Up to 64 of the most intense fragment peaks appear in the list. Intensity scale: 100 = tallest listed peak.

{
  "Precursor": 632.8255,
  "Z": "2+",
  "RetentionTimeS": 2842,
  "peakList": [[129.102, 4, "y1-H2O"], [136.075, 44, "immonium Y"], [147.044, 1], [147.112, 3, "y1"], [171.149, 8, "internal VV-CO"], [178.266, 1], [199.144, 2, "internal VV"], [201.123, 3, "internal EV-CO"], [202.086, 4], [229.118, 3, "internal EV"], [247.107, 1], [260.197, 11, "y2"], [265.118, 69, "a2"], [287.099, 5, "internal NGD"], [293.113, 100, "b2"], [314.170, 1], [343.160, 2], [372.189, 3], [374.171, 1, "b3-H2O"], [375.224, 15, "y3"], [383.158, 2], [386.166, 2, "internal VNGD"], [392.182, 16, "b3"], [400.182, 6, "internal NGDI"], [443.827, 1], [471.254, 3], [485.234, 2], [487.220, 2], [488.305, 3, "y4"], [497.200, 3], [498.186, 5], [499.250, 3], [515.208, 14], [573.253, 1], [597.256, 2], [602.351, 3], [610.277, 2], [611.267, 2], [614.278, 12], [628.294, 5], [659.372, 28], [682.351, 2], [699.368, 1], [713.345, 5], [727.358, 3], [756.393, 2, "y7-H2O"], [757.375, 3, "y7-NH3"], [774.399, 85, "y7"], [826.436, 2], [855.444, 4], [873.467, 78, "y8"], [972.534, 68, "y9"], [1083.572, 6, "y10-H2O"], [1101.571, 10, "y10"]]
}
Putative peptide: YEVVNGDIDLK
Match confidence: firm
Mods: none
Chemical formula: C56H89N13O20
Mass error: +1.4 ppm
Explained intensity: 82%
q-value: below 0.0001
Protein: Penicillin-binding protein (mecA, T2AST1)
Taxon: Staphylococcus aureus
Measured neutral mass: 1263.636 Da

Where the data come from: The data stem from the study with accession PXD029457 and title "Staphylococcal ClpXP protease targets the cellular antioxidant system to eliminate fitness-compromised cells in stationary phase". The sample is from Staphylococcus aureus. Digest: trypsin. Instrument for these spectra: Orbitrap Fusion Lumos.